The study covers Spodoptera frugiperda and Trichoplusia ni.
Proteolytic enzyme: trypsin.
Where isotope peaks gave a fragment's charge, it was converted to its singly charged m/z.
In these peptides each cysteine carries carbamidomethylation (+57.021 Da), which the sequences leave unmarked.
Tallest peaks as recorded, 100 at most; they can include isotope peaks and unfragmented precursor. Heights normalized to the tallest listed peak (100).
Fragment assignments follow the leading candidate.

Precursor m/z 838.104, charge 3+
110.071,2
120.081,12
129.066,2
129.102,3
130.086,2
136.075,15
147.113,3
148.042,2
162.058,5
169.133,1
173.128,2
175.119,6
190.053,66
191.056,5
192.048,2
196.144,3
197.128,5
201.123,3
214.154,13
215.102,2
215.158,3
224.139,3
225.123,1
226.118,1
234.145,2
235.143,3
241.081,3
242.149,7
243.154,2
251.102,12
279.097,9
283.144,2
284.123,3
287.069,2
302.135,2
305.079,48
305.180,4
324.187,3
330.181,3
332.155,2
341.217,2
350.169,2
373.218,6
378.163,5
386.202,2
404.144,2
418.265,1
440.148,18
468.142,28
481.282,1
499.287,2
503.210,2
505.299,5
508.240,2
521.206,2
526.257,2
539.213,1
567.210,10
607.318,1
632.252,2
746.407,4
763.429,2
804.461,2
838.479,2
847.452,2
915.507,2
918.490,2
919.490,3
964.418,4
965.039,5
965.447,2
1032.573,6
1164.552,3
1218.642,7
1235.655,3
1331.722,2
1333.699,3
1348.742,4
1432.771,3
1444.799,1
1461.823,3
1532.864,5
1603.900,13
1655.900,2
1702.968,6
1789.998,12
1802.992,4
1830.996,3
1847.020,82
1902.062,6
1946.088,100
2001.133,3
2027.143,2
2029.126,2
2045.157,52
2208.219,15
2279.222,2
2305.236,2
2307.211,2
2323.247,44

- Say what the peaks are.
  y1 = 175.119; y3 = 373.218; y6 = 763.429; y11 = 1235.655; y12 = 1348.742; y13 = 1461.823; y14 = 1532.864; y15 = 1603.900; y16 = 1702.968; y17 = 1789.998; y18 = 1847.020; y19 = 1946.088; y20 = 2045.157; y21 = 2208.219; y22 = 2323.247; b1 = 190.053; b2 = 305.079; b3 = 468.142; b4 = 567.210; b11 = 1164.552; y6-17 = 746.407; y7-17 = 847.452; y12-17 = 1331.722; y13-17 = 1444.799; y18-17^2+ = 915.507; y19-17^2+ = 965.039; y20-18 = 2027.143; y22-18 = 2305.236; b2-64 = 241.081; b2-18 = 287.069; b3-64 = 404.144; b4-64 = 503.210; a1 = 162.058; a3 = 440.148; a4 = 539.213; internal-VT-28 = 173.128; internal-VT = 201.123; internal-VAA = 242.149; internal-DY-28 = 251.102; internal-DY = 279.097; internal-DYV = 378.163; internal-ITGN = 386.202; imm H = 110.071; imm Y = 136.075; b1 isotope = 191.056; internal-VAA isotope = 243.154

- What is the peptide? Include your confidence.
    (ac)-M(ox)DYVVGSVAALITGNVTPHRPTR - 0.99

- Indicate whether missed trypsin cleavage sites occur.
  Missed cleavages: none.

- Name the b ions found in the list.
  b1, b2, b3, b4 and b11.

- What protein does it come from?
  Uncharacterized protein LOC118270583 (LOC118270583, A0A9R0ELD6, Spodoptera frugiperda), residues 1 to 23; the same sequence is also encoded elsewhere (other genes: 1).